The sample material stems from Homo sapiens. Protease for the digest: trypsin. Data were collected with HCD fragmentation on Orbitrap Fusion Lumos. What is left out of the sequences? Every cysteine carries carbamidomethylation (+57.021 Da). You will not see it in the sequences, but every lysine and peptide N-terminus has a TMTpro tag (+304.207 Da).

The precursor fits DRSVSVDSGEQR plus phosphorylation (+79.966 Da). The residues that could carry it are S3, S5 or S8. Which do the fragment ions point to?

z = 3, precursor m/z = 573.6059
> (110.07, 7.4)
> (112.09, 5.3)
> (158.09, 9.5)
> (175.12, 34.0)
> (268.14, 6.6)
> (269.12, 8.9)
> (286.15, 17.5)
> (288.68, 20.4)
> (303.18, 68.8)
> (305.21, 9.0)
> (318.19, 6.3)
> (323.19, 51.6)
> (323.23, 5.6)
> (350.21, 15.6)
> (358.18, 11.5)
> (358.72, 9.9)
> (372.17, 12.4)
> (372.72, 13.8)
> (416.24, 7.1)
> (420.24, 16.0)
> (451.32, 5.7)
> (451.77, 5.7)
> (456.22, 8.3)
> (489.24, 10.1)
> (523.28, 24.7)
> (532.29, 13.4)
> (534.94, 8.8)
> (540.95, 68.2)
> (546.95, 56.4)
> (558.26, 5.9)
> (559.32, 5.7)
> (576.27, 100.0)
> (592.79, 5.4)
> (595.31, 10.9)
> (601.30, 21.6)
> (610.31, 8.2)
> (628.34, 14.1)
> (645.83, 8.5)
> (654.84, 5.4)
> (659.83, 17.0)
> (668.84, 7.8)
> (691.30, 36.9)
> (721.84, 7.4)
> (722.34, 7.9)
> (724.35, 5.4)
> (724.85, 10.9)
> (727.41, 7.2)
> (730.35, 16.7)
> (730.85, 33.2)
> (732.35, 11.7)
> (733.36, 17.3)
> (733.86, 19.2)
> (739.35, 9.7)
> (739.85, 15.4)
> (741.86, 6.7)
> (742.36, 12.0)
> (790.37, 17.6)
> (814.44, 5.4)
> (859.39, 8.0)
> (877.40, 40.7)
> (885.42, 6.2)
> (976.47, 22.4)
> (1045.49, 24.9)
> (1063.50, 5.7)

The modification is assigned to S3: DRS[+79.9663]VSVDSGEQR. Agreement with b3++ at 372.17, y8 at 877.40 and y9 at 976.47 is found for S3 but not for S5. There is a fit between y5 at 576.27, y6 at 691.30 and y8 at 877.40 and S3, and none between y5 at 576.27, y6 at 691.30 and y8 at 877.40 and S8.

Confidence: 99%
Annotation:
576.27  y5
303.18  y2
540.95  precursor-H3PO4+++
323.19  b3-H3PO4++
877.40  y8
691.30  y6
175.12  y1
1045.49  y10-H3PO4
523.28  b7-H3PO4++
976.47  y9
601.30  y11-H3PO4++
288.68  b2++
790.37  y7
286.15  y2-NH3
659.83  b10-H3PO4++
420.24  b1
372.72  b4-H3PO4++
372.17  b3++
595.31  b9-H3PO4++
489.24  y4
158.09  y1-NH3
305.21  cleaved tag
456.22  b5-H2O++
859.39  y8-H2O
416.24  b5-H3PO4++
558.26  y5-H2O
559.32  b2-NH3
112.09  imm R-NH3